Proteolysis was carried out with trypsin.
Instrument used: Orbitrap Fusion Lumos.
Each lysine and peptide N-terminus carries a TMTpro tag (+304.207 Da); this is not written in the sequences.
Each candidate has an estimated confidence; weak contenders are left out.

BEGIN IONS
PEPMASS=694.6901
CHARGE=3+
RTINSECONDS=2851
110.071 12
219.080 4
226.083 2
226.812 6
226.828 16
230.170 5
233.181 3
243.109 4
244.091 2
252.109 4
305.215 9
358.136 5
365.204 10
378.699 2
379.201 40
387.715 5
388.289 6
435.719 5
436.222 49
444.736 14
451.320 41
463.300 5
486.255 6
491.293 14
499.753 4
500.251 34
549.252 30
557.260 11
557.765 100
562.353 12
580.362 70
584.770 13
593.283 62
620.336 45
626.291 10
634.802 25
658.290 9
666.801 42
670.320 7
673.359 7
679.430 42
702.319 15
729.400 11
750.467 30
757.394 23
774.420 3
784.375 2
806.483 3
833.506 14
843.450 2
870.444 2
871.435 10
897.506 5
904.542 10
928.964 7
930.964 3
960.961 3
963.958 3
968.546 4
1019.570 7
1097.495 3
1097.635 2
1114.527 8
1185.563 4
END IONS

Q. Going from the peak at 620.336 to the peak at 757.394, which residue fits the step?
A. That is a gap of 137.058, so it matches histidine (H) (residue mass 137.059).

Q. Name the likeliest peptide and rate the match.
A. WEHNQDAM[Oxidation]AVEK
Assignment confidence: confident, 99%

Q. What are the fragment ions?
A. 110.071 [imm H] | 219.080 [int(AM[Oxidation])] | 243.109 [int(NQ)] | 244.091 [int(QD)] | 252.109 [int(HN)] | 305.215 [whole tag] | 358.136 [int(NQD)] | 379.201 [b3++] | 436.222 [b4++] | 451.320 [y1] | 463.300 [a1] | 491.293 [b1] | 500.251 [b5++] | 549.252 [b6-NH3++] | 557.765 [b6++] | 562.353 [y2-H2O] | 580.362 [y2] | 584.770 [b7-NH3++] | 593.283 [b7++] | 620.336 [b2] | 658.290 [b8-NH3++] | 666.801 [b8++] | 673.359 [parent-CH4SO+++] | 679.430 [y3] | 702.319 [b9++] | 729.400 [a3] | 750.467 [y4] | 757.394 [b3] | 833.506 [y5-CH4SO] | 871.435 [b4] | 897.506 [y5] | 904.542 [y6-CH4SO] | 968.546 [y6] | 1019.570 [y7-CH4SO] | 1097.495 [b6-NH3] | 1114.527 [b6] | 1185.563 [b7]

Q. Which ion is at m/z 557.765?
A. m/z: 557.765 | Ion: b6++ | Description: the first 6 residues (WEHNQD), charge 2+

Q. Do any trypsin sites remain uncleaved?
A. There are none.

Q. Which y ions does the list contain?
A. y1, y2, y3, y4, y5 and y6.

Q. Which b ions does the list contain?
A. b1, b2, b3, b4, b5, b6, b7, b8 and b9.